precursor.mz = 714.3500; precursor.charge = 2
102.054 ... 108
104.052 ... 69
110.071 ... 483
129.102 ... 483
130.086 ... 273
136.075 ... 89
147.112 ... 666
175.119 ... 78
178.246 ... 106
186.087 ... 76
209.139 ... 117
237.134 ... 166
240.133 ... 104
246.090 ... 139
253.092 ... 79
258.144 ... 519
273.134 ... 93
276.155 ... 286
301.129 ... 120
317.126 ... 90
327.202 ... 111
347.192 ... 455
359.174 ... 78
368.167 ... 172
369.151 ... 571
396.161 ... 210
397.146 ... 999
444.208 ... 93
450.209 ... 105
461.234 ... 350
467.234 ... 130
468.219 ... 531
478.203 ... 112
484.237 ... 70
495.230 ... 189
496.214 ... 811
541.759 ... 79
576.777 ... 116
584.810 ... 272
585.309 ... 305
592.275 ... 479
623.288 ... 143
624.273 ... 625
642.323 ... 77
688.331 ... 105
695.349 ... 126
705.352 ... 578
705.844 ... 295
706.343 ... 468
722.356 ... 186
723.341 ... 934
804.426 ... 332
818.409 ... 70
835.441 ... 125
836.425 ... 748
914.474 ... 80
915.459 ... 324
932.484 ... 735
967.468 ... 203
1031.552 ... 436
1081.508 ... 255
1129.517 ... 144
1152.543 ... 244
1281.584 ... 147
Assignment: SGN[Deamidated]HVQVIMNAEK [98%]
PTMs: deamidation on N3; Error: -1.4 ppm
Interpreted peaks:
- 102.054: immonium E
- 104.052: immonium M
- 110.071: immonium H
- 129.102: y1-H2O
- 130.086: y1-NH3
- 147.112: y1
- 186.087: NA internal
- 209.139: HV-CO internal
- 237.134: HV internal
- 246.090: MN internal
- 253.092: N[Deamidated]H internal
- 258.144: y2-H2O
- 276.155: y2
- 317.126: MNA internal
- 327.202: VQV internal
- 347.192: y3
- 359.174: IMN internal
- 369.151: a4
- 397.146: b4
- 444.208: y4-NH3
- 461.234: y4
- 468.219: a5
- 478.203: b5-H2O
- 484.237: b9++
- 496.214: b5
- 576.777: b11++
- 584.810: y10++
- 585.309: y10++ iso1
- 592.275: y5
- 624.273: b6
- 642.323: y11++
- 688.331: y6-NH3
- 695.349: a7
- 705.352: y6
- 705.844: prec-NH3++
- 706.343: prec-NH3++ iso1
- 723.341: b7
- 804.426: y7
- 818.409: b8-H2O
- 836.425: b8
- 914.474: y8-H2O
- 915.459: y8-NH3
- 932.484: y8
- 967.468: b9
- 1031.552: y9
- 1081.508: b10
- 1152.543: b11
- 1281.584: b12

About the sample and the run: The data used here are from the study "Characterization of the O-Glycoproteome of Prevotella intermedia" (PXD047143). The sample material stems from Prevotella intermedia ATCC 25611 = DSM 20706. Sample details: strain: ATCC 25611. Proteins were digested with trypsin. Instrument = Orbitrap Fusion Lumos.